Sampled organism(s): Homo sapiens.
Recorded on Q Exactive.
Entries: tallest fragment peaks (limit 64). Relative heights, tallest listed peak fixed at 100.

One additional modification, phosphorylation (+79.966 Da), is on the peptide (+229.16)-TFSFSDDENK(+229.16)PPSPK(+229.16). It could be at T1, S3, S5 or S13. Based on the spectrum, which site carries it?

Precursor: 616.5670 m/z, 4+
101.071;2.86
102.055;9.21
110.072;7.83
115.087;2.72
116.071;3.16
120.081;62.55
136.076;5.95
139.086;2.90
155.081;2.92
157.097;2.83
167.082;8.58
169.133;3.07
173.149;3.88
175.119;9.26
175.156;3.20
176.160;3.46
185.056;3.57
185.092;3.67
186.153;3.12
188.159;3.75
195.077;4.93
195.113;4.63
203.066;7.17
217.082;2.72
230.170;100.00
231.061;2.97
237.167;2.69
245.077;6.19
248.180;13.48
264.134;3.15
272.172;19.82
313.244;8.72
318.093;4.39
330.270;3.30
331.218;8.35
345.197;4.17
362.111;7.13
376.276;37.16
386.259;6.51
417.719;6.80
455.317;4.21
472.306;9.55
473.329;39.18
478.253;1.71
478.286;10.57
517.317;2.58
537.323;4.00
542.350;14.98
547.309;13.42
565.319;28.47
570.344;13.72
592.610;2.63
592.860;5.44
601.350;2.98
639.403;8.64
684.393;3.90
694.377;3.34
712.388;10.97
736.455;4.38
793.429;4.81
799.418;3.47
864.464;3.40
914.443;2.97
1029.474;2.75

Position of the modification: S13. Written out: (+229.16)-TFSFSDDENK(+229.16)PPS(+79.97)PK(+229.16). S13, not S5, is consistent with y5²⁺ at 417.719, b5 at 799.418 and b6 at 914.443. Agreement with y5²⁺ at 417.719, b3 at 565.319 and b4 at 712.388 is found for S13 but not for S3. Checked against b2 at 478.286, b3 at 565.319 and b4 at 712.388: S13 fits, no fit for T1.

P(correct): 0.99
What each peak is:
Imm-E	102.055
Imm-F	120.081
int(SD-H2O)	185.056
int(PP)	195.113
int(SD)	203.066
int(DE-CO)	217.082
intact tag	230.170
int(DD)	231.061
y2²⁺	237.167
int(DE)	245.077
int(SDD)	318.093
b1	331.218
int(PPS(+79.97))	362.111
y1	376.276
y5²⁺	417.719
y2-H2O	455.317
int(NK(+229.16))	472.306
y2	473.329
b2	478.286
a3	537.323
y3-H3PO4	542.350
b3-H2O	547.309
b3	565.319
int(ENK(+229.16))	601.350
y4-H3PO4	639.403
a4	684.393
b4-H2O	694.377
b4	712.388
y5-H3PO4	736.455
b5	799.418
b6	914.443
b7	1029.474